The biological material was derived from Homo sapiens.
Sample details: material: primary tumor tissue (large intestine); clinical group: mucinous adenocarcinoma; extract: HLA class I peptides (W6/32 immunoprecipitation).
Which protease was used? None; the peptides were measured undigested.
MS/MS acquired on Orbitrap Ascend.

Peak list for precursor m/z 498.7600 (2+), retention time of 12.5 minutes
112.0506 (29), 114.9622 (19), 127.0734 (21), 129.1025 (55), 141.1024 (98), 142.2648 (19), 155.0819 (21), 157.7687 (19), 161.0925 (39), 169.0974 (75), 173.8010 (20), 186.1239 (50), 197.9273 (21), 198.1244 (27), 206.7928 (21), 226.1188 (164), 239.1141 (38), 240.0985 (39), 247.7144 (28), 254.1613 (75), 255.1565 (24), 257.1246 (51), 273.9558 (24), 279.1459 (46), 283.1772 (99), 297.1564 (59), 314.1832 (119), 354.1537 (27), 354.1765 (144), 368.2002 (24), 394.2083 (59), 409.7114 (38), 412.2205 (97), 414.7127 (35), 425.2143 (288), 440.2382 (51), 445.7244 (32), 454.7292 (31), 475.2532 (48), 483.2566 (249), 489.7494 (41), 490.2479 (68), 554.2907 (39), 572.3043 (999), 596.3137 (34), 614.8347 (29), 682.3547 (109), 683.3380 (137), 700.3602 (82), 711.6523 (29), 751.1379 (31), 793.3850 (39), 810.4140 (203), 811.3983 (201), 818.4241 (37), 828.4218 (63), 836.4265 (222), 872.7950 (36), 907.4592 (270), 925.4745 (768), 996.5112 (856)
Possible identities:
#1 APQQPGKEAA [firm]
Formula: C42H69N13O15 | Calculated monoisotopic mass: 995.5036 Da | Matched intensity: 86% | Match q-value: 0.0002 | Neutral mass: 995.505 Da | Order taken from the database: G6-E8
What each peak is:
112.0506 29 none
114.9622 19 none
127.0734 21 none
129.1025 55 none
141.1024 98 a2+
142.2648 19 none
155.0819 21 internal-PG
157.7687 19 none
161.0925 39 y2+
169.0974 75 b2+
173.8010 20 none
186.1239 50 internal-GK
197.9273 21 none
198.1244 27 internal-PQ-CO
206.7928 21 none
226.1188 164 internal-PQ
239.1141 38 none
240.0985 39 none
247.7144 28 none
254.1613 75 none
255.1565 24 none
257.1246 51 internal-QQ
273.9558 24 none
279.1459 46 b3-H2O+
283.1772 99 internal-PGK
297.1564 59 b3+
314.1832 119 none
354.1537 27 none
354.1765 144 internal-PQQ
368.2002 24 none
394.2083 59 none
409.7114 38 b8-H2O++
412.2205 97 internal-PGKE
414.7127 35 y8++
425.2143 288 b4+
440.2382 51 none
445.7244 32 b9-NH3++
454.7292 31 y9-NH3++
475.2532 48 y5+
483.2566 249 internal-PGKEA
489.7494 41 p-H2O++
490.2479 68 p-NH3++
554.2907 39 y6-H2O+
572.3043 999 y6+
596.3137 34 none
614.8347 29 none
682.3547 109 y7-H2O+
683.3380 137 y7-NH3+
700.3602 82 y7+
711.6523 29 none
751.1379 31 none
793.3850 39 none
810.4140 203 y8-H2O+
811.3983 201 y8-NH3+
818.4241 37 b8-H2O+
828.4218 63 y8+
836.4265 222 b8+
872.7950 36 none
907.4592 270 b9+
925.4745 768 y9+
996.5112 856 p+